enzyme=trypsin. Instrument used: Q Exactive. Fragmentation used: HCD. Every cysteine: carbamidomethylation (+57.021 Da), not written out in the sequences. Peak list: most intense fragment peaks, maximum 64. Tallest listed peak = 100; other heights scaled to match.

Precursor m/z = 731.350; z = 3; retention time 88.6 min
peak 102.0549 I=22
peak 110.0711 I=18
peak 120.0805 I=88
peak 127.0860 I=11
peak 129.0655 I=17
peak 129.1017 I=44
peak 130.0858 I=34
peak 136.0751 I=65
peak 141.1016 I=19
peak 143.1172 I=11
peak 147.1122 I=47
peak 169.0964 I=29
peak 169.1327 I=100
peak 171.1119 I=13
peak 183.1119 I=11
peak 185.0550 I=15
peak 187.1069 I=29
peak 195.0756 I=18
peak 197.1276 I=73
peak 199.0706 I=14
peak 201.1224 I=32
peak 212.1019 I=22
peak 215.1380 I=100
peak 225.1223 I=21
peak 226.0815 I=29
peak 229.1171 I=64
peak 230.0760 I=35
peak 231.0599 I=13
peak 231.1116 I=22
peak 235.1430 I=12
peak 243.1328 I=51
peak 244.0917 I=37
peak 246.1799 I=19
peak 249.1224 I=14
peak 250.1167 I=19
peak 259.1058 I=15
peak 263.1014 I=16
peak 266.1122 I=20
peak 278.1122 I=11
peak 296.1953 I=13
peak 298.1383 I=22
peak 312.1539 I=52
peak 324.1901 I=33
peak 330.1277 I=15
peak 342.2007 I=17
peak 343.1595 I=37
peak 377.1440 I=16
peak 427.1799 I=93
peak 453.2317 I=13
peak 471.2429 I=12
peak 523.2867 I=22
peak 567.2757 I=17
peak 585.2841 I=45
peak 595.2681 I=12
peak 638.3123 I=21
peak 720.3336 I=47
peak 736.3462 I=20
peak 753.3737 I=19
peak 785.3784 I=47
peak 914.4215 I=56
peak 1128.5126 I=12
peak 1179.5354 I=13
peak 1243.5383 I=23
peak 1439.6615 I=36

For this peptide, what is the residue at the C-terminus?
Lysine (K).

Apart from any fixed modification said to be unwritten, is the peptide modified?
No modifications to list.

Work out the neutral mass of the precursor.
The expression (m/z − 1.00728) × 3 evaluates to 2191.028 Da.

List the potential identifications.
EIVENPAPVDDVEFDNYVK (confident, 99%)

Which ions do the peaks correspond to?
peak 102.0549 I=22 [a1]
peak 110.0711 I=18 [?]
peak 120.0805 I=88 [F immonium]
peak 127.0860 I=11 [?]
peak 129.0655 I=17 [?]
peak 129.1017 I=44 [y1-18]
peak 130.0858 I=34 [y1-17]
peak 136.0751 I=65 [Y immonium]
peak 141.1016 I=19 [internal-PA-28]
peak 143.1172 I=11 [?]
peak 147.1122 I=47 [y1]
peak 169.0964 I=29 [internal-PA]
peak 169.1327 I=100 [internal-PV-28]
peak 171.1119 I=13 [?]
peak 183.1119 I=11 [?]
peak 185.0550 I=15 [?]
peak 187.1069 I=29 [?]
peak 195.0756 I=18 [?]
peak 197.1276 I=73 [internal-PV]
peak 199.0706 I=14 [?]
peak 201.1224 I=32 [internal-VE-28]
peak 212.1019 I=22 [internal-NP]
peak 215.1380 I=100 [a2]
peak 225.1223 I=21 [b2-18]
peak 226.0815 I=29 [internal-EN-18]
peak 229.1171 I=64 [internal-VE]
peak 230.0760 I=35 [internal-DN]
peak 231.0599 I=13 [internal-DD]
peak 231.1116 I=22 [?]
peak 235.1430 I=12 [?]
peak 243.1328 I=51 [b2]
peak 244.0917 I=37 [internal-EN]
peak 246.1799 I=19 [y2]
peak 249.1224 I=14 [?]
peak 250.1167 I=19 [internal-NY-28]
peak 259.1058 I=15 [?]
peak 263.1014 I=16 [internal-FD]
peak 266.1122 I=20 [?]
peak 278.1122 I=11 [internal-NY]
peak 296.1953 I=13 [?]
peak 298.1383 I=22 [?]
peak 312.1539 I=52 [internal-PVD]
peak 324.1901 I=33 [b3-18]
peak 330.1277 I=15 [internal-VDD]
peak 342.2007 I=17 [b3]
peak 343.1595 I=37 [internal-VEN]
peak 377.1440 I=16 [internal-FDN]
peak 427.1799 I=93 [internal-PVDD]
peak 453.2317 I=13 [b4-18]
peak 471.2429 I=12 [b4]
peak 523.2867 I=22 [y4]
peak 567.2757 I=17 [b5-18]
peak 585.2841 I=45 [b5]
peak 595.2681 I=12 [internal-PAPVDD]
peak 638.3123 I=21 [y5]
peak 720.3336 I=47 [y12^2+]
peak 736.3462 I=20 [b7-17]
peak 753.3737 I=19 [b7]
peak 785.3784 I=47 [y6]
peak 914.4215 I=56 [y7]
peak 1128.5126 I=12 [y9]
peak 1179.5354 I=13 [?]
peak 1243.5383 I=23 [y10]
peak 1439.6615 I=36 [y12]